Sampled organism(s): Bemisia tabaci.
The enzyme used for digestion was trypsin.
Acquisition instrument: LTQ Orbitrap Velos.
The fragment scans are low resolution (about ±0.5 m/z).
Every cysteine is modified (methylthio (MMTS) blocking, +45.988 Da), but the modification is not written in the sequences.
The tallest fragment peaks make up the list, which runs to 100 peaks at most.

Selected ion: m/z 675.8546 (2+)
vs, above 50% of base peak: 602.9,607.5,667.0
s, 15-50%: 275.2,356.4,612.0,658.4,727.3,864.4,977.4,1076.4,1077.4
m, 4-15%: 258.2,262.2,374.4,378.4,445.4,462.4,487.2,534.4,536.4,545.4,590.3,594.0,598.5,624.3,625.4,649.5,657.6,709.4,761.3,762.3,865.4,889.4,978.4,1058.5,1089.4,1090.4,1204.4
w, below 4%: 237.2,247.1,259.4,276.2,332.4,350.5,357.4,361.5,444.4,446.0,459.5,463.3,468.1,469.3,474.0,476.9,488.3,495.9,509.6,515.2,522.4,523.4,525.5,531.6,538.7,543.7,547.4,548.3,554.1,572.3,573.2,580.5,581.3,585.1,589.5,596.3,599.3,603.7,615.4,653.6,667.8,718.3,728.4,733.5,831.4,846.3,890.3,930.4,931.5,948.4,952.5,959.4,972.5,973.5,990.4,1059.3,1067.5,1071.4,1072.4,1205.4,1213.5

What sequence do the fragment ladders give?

The precursor at m/z 675.8546 with charge 2+ has a neutral mass of 1349.695 Da.

Beginning at water plus a proton (19.018), read the y ions from the C-terminus:
y2 262.2: +243.2 = a gap that fits D + K/Q, or E + N, or G + W, or R + S (order open)
y4 462.4: +200.2 = a gap that fits A + E, or L/I + S, or T + V (order open)
y5 590.3: +127.9 = K/Q
y6 727.3: +137.0 = H
y7 864.4: +137.1 = H
y8 977.4: +113.0 = L/I
y9 1076.4: +99.0 = V
y10 1213.5: +137.1 = H
Last y -> MH+ (whole peptide): 137.2 = H

b series, N-terminal end first, starting from the mass of a proton (1.007):
b2 275.2: +274.2 = a gap consistent with H + H
b4 487.2: +212.0 = a gap that fits D + P, or L/I + V (order open)
b5 624.3: +137.1 = H
b6 761.3: +137.0 = H
b7 889.4: +128.1 = K/Q
b8 990.4: +101.0 = T
b9 1089.4: +99.0 = V
b10 1204.4: +115.0 = D
End of the b ladder to MH+ - H2O: 128.3 = K/Q

HHVLHHQTVDK matches; calculated mass 1349.695 Da. The steps do not tell L from I or K from Q, so the letters chosen there are not shown by the ladders.

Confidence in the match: 0.99
Ions assigned:
262.2	y2
275.2	b2
462.4	y4
463.3	y4+i
487.2	b4
488.3	b4+i
536.4	b9-H2O²⁺
538.7	y9²⁺
545.4	b9²⁺
572.3	y5-H2O
590.3	y5
596.3	a5
602.9	b10²⁺
607.5	y10²⁺
624.3	b5
625.4	b5+i
667.0	precursor-H2O²⁺
727.3	y6
728.4	y6+i
761.3	b6
762.3	b6+i
864.4	y7
865.4	y7+i
889.4	b7
890.3	b7+i
959.4	y8-H2O
972.5	b8-H2O
977.4	y8
978.4	y8+i
990.4	b8
1058.5	y9-H2O
1059.3	y9-H2O+i
1076.4	y9
1077.4	y9+i
1089.4	b9
1090.4	b9+i
1204.4	b10
1205.4	b10+i
1213.5	y10